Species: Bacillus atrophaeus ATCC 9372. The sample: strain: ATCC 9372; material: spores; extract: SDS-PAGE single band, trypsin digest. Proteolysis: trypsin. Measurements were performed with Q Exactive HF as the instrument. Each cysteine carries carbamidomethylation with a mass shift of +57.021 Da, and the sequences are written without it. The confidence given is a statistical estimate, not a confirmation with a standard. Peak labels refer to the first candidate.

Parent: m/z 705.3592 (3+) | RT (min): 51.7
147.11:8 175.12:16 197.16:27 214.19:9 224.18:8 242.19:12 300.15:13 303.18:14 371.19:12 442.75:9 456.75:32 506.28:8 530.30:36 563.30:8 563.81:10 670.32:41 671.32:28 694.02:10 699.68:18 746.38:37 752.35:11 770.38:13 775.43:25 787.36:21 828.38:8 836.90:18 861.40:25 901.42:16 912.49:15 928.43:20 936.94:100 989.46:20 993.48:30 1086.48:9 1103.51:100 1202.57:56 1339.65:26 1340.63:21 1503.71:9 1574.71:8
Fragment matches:
175.12	y1
303.18	y3
530.30	y5
746.38	y7
861.40	y8
989.46	y9
1103.51	y10
1202.57	y11
1339.65	y12
670.32	y12 2+
787.36	y14 2+
836.90	y15 2+
901.42	y16 2+
936.94	y17 2+
993.48	y18 2+
242.19	b2
775.43	b7
912.49	b8
456.75	b8 2+
506.28	b9 2+
563.30	b10 2+
1086.48	y10-NH3
828.38	y15-NH3 2+
928.43	y17-NH3 2+
224.18	b2-H2O
214.19	a2
699.68	precursor-NH3 3+
300.15	int(AEV)
371.19	int(AEVA)
563.81	b10 2+ M+1
First choice: KIAEVAYHVNQDTDNIGAR
Estimated confidence: secure, 99%
Mods: none | Chemical formula: C90H144N28O31 | Theoretical neutral mass: 2113.0552 Da | Share of listed intensity explained: 84% | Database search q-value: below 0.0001 | Protein match: ATP-dependent protease ATPase subunit HslU (hslU, A0ABM5LW89) | Position in protein: 399-417 | Neutral mass: 2113.056 Da | Order not shown by the fragments: A6-Y7, T13-D14, N15-I16, G17-A18